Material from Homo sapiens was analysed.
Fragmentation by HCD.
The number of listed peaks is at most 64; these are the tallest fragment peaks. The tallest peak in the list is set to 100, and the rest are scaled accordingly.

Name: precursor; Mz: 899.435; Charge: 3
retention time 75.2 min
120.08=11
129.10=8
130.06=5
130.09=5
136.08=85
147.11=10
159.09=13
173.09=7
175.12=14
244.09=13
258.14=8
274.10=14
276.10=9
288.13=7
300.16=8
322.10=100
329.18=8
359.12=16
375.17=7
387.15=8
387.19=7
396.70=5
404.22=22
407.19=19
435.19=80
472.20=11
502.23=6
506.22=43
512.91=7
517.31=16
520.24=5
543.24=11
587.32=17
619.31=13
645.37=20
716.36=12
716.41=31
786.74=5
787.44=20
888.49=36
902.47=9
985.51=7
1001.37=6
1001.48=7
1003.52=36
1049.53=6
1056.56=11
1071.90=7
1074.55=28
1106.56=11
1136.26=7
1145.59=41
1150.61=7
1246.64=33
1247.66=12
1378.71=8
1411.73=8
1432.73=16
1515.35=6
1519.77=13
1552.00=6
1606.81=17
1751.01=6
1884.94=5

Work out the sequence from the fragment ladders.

Precursor m/z 899.435, charge 3+, neutral mass 2695.283 Da.

y series | from C-terminus | start H2O + H+ (19.018):
y1 175.12: +156.10 = R
y3 404.22: +229.10 = a gap that may be Q + T (this step gives no order)
y4 517.31: +113.09 = L/I
y5 645.37: +128.06 = Q
y6 716.41: +71.04 = A
y7 787.44: +71.03 = A
y8 888.49: +101.05 = T
y9 1003.52: +115.03 = D
y10 1074.55: +71.03 = A
y11 1145.59: +71.04 = A
y12 1246.64: +101.05 = T
y13 1432.73: +186.09 = W
y14 1519.77: +87.04 = S
y15 1606.81: +87.04 = S
Beyond the last y ion, up to the whole peptide (MH+): 1089.48 = a stretch of undetermined residues

b ions: N-terminus first, starting mass one proton (1.007):
b ion 322.10: +321.09 = a stretch of undetermined residues
b ion 435.19: +113.09 = L/I
b ion 506.22: +71.03 = A
b ion 619.31: +113.09 = L/I

The complement of y 1606.81 lies 471.18 from b 619.31: a stretch of undetermined residues

Putting the steps together: (321.09 Da)LAL(471.18 Da)SSWTAADTAAQL(229.10 Da)R. This is not a full sequence. I and L are not distinguished.

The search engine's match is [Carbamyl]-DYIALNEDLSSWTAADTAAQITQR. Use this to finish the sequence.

[Carbamyl]-DY weighs 321.096, for the gap of 321.09.
NEDL weighs 471.197, for the gap of 471.18.
TQ weighs 229.106, for the gap of 229.10.
Whole peptide: calculated 2695.273 Da, measured 2695.283.

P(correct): 0.99
Explained peaks:
ion	m/z
y1	175.12
y3	404.22
y4	517.31
y5	645.37
y6	716.41
y7	787.44
y8	888.49
y9	1003.52
y10	1074.55
y11	1145.59
y12	1246.64
y13	1432.73
y14	1519.77
y15	1606.81
b2	322.10
b3	435.19
b4	506.22
b5	619.31
y9-H2O	985.51
y10-H2O	1056.56
a3	407.19
TA internal	173.09
NE internal	244.09
WT internal	288.13
NED internal	359.12
SWT internal	375.17
LNED internal	472.20
immonium Y	136.08
immonium W	159.09